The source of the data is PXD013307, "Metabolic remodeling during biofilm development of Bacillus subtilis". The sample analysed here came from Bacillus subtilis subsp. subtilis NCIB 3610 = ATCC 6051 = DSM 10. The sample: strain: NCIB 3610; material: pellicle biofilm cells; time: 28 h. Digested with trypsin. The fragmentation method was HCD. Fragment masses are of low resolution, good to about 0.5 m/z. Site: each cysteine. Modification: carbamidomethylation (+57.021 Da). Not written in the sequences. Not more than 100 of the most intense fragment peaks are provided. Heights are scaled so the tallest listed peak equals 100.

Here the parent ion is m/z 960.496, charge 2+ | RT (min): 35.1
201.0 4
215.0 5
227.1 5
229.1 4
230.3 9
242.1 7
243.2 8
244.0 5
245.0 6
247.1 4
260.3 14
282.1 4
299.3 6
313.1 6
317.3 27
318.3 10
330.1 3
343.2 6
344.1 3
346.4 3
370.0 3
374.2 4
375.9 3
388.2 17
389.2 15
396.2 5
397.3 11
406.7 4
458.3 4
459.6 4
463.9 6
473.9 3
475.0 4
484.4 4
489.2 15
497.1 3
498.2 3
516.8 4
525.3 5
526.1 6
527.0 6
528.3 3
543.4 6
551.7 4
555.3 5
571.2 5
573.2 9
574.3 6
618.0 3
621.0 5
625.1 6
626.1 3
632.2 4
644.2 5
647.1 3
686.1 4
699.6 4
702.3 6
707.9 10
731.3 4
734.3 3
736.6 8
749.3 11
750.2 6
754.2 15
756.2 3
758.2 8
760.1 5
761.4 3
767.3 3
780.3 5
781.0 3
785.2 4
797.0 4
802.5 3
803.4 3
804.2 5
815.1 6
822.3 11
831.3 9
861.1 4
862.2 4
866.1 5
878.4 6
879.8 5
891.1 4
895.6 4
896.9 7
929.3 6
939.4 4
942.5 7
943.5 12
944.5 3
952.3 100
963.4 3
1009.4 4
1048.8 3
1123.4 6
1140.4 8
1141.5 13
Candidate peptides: {"QAVDEVLRNDQYTAGIK": "confident"}
Calculated mass: 1918.9749 Da; Intensity explained: 33%; Taxon: Bacillus subtilis; Neutral mass: 1918.977 Da
Peak annotations:
260.3  y2
282.1  b3-NH3
317.3  y3
388.2  y4
397.3  b4-NH3
489.2  y5
525.3  b5-H2O
526.1  b5-NH3
754.2  y13 2+
780.3  y7
952.3  precursor-NH3 2+
1009.4  y9
1140.4  b10